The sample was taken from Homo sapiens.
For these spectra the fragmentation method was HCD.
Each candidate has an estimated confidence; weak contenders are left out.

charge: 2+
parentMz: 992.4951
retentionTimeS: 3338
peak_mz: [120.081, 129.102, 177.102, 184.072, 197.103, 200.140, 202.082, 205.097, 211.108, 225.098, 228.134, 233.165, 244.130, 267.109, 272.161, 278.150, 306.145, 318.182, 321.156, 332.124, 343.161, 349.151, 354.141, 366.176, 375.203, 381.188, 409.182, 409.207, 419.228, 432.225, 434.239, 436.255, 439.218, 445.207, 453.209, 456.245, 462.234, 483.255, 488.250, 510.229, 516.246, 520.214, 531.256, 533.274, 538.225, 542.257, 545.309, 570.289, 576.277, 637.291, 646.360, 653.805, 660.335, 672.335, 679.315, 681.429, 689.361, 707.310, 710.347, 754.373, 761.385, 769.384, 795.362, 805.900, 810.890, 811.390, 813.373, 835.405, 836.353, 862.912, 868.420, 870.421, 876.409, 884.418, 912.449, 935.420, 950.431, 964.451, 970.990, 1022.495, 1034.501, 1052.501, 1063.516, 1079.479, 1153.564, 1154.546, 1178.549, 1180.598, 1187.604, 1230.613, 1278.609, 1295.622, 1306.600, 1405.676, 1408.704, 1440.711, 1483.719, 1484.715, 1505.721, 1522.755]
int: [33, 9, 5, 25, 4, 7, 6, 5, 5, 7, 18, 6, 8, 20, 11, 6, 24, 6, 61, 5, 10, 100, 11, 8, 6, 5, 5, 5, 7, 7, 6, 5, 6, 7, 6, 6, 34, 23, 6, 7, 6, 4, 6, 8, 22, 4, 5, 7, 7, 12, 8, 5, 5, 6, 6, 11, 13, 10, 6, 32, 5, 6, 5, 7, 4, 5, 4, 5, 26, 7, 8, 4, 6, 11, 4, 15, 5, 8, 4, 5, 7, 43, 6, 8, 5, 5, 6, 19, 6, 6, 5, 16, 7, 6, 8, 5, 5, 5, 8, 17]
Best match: [+43.0058]-TGFINLDKPSNPSSHEVV
How sure: very strong, 99%
Modified residues: carbamylation on the N-terminus
Chemical formula: C86H134N24O30
Share of listed intensity explained: 64%
Source protein: H/ACA ribonucleoprotein complex subunit DKC1 (DKC1, O60832)
Stretches of unproven order: T1-G2, P9-S10, P12-S13, H15-E16
Peaks accounted for: 120.081 = imm F | 177.102 = int(GF-CO) | 184.072 = b2-H2O | 197.103 = int(SH-CO) | 200.140 = int(IN-CO) | 202.082 = b2 | 205.097 = int(GF) | 225.098 = int(SH) | 228.134 = int(IN) | 244.130 = int(DK) | 267.109 = int(HE) | 318.182 = int(GFI) | 321.156 = a3 | 343.161 = int(NLD) | 349.151 = b3 | 354.141 = int(SHE) | 366.176 = int(HEV) | 375.203 = int(FIN) | 409.182 = int(PSSH) | 432.225 = int(GFIN) | 434.239 = a4 | 453.209 = int(SHEV) | 456.245 = int(INLD) | 462.234 = b4 | 483.255 = y4 | 538.225 = int(PSSHE) | 570.289 = y5 | 576.277 = b5 | 637.291 = int(PSSHEV) | 672.335 = b6-NH3 | 689.361 = b6 | 754.373 = y7 | 810.890 = b15-H2O^2+ | 811.390 = b15-NH3^2+ | 868.420 = y8 | 884.418 = b16^2+ | 1052.501 = y10 | 1180.598 = y11 | 1230.613 = b11 | 1295.622 = y12 | 1408.704 = y13 | 1483.719 = b14-H2O | 1484.715 = b14-H2O 13C | 1505.721 = y14-NH3 | 1522.755 = y14